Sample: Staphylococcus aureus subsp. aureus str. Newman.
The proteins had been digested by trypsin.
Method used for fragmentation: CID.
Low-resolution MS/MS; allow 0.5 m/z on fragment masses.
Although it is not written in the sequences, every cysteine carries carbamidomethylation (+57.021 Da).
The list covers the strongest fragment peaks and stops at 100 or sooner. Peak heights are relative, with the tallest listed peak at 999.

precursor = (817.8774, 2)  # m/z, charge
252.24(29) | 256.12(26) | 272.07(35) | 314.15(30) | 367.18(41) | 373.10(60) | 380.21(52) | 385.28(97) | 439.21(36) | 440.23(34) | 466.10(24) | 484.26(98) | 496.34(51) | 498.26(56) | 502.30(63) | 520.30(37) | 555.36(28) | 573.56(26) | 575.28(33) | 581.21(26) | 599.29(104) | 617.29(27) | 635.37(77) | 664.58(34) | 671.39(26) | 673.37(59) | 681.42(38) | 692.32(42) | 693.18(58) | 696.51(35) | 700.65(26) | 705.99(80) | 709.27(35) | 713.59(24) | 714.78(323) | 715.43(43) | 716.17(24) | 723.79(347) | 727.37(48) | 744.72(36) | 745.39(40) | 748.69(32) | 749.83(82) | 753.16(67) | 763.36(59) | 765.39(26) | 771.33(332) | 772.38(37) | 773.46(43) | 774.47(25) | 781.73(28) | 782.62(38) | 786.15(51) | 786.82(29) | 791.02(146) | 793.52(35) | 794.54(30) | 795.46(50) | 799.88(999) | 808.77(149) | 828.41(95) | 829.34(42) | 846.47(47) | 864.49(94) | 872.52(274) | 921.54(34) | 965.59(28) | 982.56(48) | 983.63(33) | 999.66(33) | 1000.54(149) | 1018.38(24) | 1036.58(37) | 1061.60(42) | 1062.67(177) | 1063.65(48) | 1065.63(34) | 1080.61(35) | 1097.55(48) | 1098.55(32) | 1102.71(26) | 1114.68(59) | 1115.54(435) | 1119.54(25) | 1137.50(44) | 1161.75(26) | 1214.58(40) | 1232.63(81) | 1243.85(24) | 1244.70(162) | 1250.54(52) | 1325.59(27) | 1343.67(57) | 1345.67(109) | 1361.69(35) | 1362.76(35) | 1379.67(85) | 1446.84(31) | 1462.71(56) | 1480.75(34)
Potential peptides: {"STTTEDQTGDTLETK(+8.01)": "99%"}
Elemental formula: C58[13C]6H107N15[15N]2O32; Mass error: -0.5 ppm; Matched intensity: 50%; Backbone bonds with an ion: 13 of 14; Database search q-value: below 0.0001; Protein: tRNA pseudouridine synthase B (truB, A6QGH0); Species: Staphylococcus aureus; Order not shown by the fragments: S1-T2
Matched peaks: y2 256.12; y3 385.28; y4 498.26; b5-H2O 502.30; b5 520.30; y5 599.29; b6-H2O 617.29; b6 635.37; y6-H2O 696.51; y6 or y13-H2O++ 714.78; y13++ 723.79; b7-H2O 745.39; b7 763.36; y7 771.33; y7 isotope 772.38; precursor-H2O++ 808.77; b8-H2O 846.47; b8 864.49; y8 872.52; b9 921.54; y9-H2O 982.56; y9 1000.54; b10-H2O 1018.38; b10 1036.58; y10-H2O 1097.55; y10 1115.54; b11-H2O 1119.54; b11 1137.50; b12-H2O 1232.63; y11 1244.70; b12 1250.54; y12 1345.67; b13-H2O 1361.69; b13 1379.67; y13 1446.84; b14-H2O 1462.71; b14 1480.75